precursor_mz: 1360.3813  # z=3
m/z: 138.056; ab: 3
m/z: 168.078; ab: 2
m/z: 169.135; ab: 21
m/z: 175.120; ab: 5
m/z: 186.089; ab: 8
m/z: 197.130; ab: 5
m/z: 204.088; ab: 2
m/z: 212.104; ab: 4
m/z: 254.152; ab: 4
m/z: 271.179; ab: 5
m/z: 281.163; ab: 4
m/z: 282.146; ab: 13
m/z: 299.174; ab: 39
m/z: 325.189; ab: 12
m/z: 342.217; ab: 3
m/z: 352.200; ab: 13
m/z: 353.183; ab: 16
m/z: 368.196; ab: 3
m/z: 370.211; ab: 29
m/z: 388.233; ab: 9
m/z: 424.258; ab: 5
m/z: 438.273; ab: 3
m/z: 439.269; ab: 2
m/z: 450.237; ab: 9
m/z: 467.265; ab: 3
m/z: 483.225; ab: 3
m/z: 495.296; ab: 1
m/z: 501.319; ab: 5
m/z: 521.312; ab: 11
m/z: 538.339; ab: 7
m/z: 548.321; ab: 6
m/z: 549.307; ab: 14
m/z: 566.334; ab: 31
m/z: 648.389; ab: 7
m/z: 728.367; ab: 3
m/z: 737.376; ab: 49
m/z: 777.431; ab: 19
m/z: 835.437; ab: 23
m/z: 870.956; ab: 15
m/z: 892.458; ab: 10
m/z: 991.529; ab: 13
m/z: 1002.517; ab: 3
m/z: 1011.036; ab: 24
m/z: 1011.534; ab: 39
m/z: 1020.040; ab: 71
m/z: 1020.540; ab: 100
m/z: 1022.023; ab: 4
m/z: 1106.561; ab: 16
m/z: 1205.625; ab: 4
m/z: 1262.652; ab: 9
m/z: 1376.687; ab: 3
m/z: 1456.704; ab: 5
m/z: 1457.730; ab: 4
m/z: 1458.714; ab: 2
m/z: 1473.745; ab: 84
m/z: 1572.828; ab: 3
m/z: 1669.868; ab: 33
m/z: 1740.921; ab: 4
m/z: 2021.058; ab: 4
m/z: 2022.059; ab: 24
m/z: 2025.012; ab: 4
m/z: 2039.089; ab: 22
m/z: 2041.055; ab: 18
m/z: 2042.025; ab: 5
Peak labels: 175.120 -> y1, 388.233 -> y3, 501.319 -> y4, 648.389 -> y5, 777.431 -> y6, 892.458 -> y7, 991.529 -> y8, 1106.561 -> y9, 1205.625 -> y10, 1262.652 -> y11, 1376.687 -> y12, 1473.745 -> y13, 737.376 -> y13 2+, 1572.828 -> y14, 1669.868 -> y15, 835.437 -> y15 2+, 870.956 -> y16 2+, 2039.089 -> y19, 1020.040 -> y19 2+, 728.367 -> y13-H2O 2+, 2021.058 -> y19-H2O, 2022.059 -> y19-NH3, 1011.036 -> y19-H2O 2+, 1011.534 -> y19-NH3 2+, 169.135 -> internal PV-CO, 186.089 -> internal QG, 197.130 -> internal PV, 212.104 -> internal PN, 299.174 -> internal QGL, 368.196 -> internal VPNG, 370.211 -> internal QGLA, 483.225 -> internal PNGVD, 1020.540 -> y19 2+ M+1
Leading candidate: GFLPRKDIKPDLQFMPRQGLAPVPNGVDVDEFINVR selected as M+1
How sure: 60%
Also possible: GFLPRKDIKPDLQ[Deamidated]FMPRQGLAPVPNGVDVDEFINVR (prob. 20%); GFLPRKDIKPDLQFMPRQ[Deamidated]GLAPVPNGVDVDEFINVR (prob. 10%)
Source protein: Cadherin-8 (CDH8, P55286) | Location: 693-728 | Observed mass: 4078.122 Da (M+1 peak)

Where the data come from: The sample was prepared from Homo sapiens. Fragmentation mode: HCD.